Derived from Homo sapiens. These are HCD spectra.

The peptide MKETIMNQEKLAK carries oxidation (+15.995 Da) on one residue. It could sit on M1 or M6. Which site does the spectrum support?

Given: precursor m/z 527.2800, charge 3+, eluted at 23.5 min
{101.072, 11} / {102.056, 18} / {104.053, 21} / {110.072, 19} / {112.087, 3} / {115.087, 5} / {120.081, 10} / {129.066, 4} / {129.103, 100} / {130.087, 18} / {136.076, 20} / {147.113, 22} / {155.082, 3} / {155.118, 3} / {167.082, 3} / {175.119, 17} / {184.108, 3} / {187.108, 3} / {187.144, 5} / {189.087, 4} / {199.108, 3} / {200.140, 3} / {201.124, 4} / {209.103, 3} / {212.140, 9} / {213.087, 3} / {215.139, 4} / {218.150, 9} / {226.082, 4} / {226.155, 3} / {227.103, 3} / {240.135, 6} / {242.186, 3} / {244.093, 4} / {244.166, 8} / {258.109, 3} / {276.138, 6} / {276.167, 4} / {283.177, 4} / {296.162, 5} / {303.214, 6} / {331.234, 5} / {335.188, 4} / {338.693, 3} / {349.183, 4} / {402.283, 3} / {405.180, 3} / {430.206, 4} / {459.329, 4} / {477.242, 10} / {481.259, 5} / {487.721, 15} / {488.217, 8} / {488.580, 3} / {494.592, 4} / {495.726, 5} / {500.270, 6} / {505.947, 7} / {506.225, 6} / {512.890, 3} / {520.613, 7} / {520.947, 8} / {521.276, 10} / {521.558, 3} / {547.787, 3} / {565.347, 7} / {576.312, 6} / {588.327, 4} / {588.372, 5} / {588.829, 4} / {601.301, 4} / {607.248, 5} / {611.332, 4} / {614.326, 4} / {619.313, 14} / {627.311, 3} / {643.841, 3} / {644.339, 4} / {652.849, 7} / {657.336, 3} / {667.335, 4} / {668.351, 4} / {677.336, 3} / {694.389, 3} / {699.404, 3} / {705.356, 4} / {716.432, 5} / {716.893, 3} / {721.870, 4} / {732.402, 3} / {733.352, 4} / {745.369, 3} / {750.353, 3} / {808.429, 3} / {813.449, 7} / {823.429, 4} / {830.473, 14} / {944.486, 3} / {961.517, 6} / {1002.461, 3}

With the modification at M1, the peptide reads M[Oxidation]KETIMNQEKLAK. Evidence: b5 at 619.313, y11^2+ at 652.849 and y8 at 961.517. Fits M1. Does not fit M6.

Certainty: firm
Matched peaks: [(147.113, "y1"), (218.150, "y2"), (331.234, "y3"), (459.329, "y4"), (588.372, "y5"), (716.432, "y6"), (830.473, "y7"), (961.517, "y8"), (481.259, "y8^2+"), (588.327, "y10^2+"), (652.849, "y11^2+"), (716.893, "y12^2+"), (276.138, "b2"), (405.180, "b3"), (506.225, "b4"), (619.313, "b5"), (750.353, "b6"), (129.103, "y1-H2O"), (130.087, "y1-NH3"), (200.140, "y2-H2O"), (201.124, "y2-NH3"), (699.404, "y6-NH3"), (813.449, "y7-NH3"), (944.486, "y8-NH3"), (643.841, "y11-H2O^2+"), (644.339, "y11-NH3^2+"), (212.140, "b2-CH4SO"), (488.217, "b4-H2O"), (601.301, "b5-H2O"), (487.721, "b8-H2O^2+"), (505.947, "parent-CH4SO^3+"), (521.276, "parent-H2O^3+"), (101.072, "imm Q"), (102.056, "imm E"), (104.053, "imm M"), (588.829, "y10^2+ isotope")]